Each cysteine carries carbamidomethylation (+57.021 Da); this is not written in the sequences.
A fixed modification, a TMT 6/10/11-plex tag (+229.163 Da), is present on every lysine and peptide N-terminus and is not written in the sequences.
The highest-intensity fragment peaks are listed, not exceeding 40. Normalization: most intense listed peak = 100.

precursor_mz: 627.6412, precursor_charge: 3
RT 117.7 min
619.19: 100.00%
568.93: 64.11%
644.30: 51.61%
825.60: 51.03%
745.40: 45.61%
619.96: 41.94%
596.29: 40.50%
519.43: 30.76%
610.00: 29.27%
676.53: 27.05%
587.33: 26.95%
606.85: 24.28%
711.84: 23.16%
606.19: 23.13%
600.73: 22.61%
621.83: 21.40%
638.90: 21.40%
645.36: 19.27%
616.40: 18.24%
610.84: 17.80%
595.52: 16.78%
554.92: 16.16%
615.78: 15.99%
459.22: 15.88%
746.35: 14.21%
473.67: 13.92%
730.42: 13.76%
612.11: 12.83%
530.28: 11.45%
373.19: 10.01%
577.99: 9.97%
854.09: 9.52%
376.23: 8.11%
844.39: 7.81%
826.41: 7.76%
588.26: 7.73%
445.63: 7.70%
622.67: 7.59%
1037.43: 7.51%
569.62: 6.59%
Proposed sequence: DTGNLCM(+15.99)VTGGANLGR
Certainty: strong, 90%
Competing matches: none
Chemical formula: C72[13C]4H130N23[15N]O27S2
Monoisotopic mass: 1879.9083 Da
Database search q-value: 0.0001
Precursor neutral mass: 1879.902 Da
Cleavage: one end was not made by the enzyme
Order not fixed by the main ion series: D1-L5, C6-M7, N13-L14
Fragment assignments:
b9 2+	619.19
b8 2+	568.93
y7	644.30
b14 2+	825.60
y8	745.40
b7 2+	519.43
b11 2+	676.53
y6	587.33
b12 2+	711.84
prec-H2O 3+	621.83
b10-H2O 2+	638.90
y7 M+1	645.36
y4	459.22
y8 M+1	746.35
b5	730.42
y5	530.28
y8 2+	373.19
b15 2+	854.09
y9	844.39
y6 M+1	588.26
b7	1037.43

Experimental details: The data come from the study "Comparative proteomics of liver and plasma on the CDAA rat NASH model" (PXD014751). The material is from Rattus norvegicus. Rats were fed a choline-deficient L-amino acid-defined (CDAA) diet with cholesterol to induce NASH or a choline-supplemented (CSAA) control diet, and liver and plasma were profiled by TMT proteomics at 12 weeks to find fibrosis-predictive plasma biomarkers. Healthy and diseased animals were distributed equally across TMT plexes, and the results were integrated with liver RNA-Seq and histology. Digestion was done with trypsin. The instrument in this experiment was Orbitrap Fusion Lumos; ions were fragmented by CID. Low-resolution MS/MS; allow 0.5 m/z on fragment masses.